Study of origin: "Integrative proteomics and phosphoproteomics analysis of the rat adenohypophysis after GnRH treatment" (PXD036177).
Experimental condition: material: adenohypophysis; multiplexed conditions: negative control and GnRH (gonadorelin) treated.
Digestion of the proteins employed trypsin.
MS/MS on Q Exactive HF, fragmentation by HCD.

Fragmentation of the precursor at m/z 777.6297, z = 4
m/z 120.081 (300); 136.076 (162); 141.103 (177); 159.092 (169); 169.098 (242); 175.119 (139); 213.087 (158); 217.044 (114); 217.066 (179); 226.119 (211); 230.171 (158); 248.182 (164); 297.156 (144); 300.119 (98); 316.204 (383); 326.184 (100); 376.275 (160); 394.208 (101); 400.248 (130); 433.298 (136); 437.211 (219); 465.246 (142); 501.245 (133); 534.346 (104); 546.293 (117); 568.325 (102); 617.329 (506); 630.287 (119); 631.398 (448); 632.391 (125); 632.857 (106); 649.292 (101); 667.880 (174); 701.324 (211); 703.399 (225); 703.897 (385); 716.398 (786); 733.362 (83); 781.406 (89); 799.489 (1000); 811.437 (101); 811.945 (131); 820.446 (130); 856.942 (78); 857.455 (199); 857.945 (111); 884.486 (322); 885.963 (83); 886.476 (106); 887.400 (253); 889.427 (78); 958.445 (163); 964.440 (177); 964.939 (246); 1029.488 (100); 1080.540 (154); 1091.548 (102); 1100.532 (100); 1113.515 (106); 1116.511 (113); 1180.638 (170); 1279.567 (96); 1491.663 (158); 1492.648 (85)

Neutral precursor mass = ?
3106.490 Da, from (m/z − 1.00728) × 4.

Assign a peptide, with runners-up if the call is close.
(tmt)-MGQAVPAPAGAPPGGQPDYSAAWAEYYR - almost certain, 99%

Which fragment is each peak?
175.119 = y_1 +R, 501.245 = y_3 +YY, 630.287 = y_4 +E, 701.324 = y_5 +A, 887.400 = y_6 +W, 958.445 = y_7 +A, 1029.488 = y_8 +A, 1116.511 = y_9 +S, 1279.567 = y_10 +Y, 1491.663 = y_12 +PD, 964.440 = y_17²⁺, 546.293 = b_3 +(tmt)-MGQ, 617.329 = b_4 +A, 716.398 = b_5 +V, 884.486 = b_7 +PA, 1180.638 = b_11, 226.119 = int PAG, 297.156 = int APAG, 394.208 = int PAPAG, 465.246 = int PAPAGA, 136.076 = Imm-Y, 159.092 = Imm-W, 230.171 = whole tag, 964.939 = y_17²⁺+i

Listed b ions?
b3, b4, b5, b7 and b11.

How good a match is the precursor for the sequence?
Against the calculated m/z of 777.6275, the error is +2.8 ppm.

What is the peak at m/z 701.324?
mz=701.324; ion=y_5; description=the last 5 residues (AEYYR), charge 1+

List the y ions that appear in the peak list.
y1, y3, y4, y5, y6, y7, y8, y9, y10, y12 and y17.